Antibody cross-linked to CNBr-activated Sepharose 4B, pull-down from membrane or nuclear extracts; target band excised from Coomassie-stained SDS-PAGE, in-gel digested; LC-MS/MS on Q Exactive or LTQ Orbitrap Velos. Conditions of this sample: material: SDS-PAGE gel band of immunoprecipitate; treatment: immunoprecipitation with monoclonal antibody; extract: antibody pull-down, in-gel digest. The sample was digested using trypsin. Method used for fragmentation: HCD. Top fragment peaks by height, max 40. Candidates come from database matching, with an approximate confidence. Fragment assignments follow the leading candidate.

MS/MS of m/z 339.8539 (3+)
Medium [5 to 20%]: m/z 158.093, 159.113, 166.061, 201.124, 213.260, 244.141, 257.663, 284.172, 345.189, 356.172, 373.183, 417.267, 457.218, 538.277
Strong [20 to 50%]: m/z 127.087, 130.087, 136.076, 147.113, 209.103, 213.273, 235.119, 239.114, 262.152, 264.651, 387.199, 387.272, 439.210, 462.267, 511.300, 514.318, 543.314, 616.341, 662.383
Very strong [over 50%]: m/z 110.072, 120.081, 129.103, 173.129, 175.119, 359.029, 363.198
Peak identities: 110.072 immonium H; 120.081 immonium F; 158.093 y1-NH3; 173.129 TV-CO internal; 175.119 y1; 201.124 TV internal; 209.103 AH internal; 239.114 HT internal; 244.141 y2-H2O; 262.152 y2; 345.189 y3-H2O; 356.172 b3; 363.198 y3; 439.210 b4-H2O; 457.218 b4; 462.267 y4; 538.277 b5-H2O; 662.383 y6
Top hit: FAHTVVTSR
Assignment confidence: 99%
Mods: none
Molecular formula: C45H72N14O13
Theoretical neutral mass: 1016.5403 Da
Explained intensity: 53%
Bond coverage: 6 of 8
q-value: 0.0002
Taxon: Homo sapiens
Measured neutral mass: 1016.540 Da